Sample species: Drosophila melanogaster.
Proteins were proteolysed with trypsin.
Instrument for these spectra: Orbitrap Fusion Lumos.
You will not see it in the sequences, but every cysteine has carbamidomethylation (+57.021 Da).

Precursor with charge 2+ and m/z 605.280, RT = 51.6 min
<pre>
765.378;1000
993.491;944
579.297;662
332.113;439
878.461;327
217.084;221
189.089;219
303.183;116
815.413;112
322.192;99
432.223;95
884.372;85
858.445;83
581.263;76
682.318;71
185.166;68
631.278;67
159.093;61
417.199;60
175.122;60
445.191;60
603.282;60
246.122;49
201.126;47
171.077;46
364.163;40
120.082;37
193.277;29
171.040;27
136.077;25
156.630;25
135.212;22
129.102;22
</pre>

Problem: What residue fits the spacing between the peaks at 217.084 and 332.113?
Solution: The residue matching the gap of 115.029 is aspartate (D), residue mass 115.027.

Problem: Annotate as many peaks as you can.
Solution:
120.08  imm(F)
159.09  imm(W)
175.12  y1
189.09  a2
217.08  b2
303.18  y2
332.11  b3
432.22  y3
445.19  b4
579.30  y4
603.28  a5
631.28  b5
765.38  y5
878.46  y6
993.49  y7

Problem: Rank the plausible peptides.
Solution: SEDLWFEQR
Reliability: 99%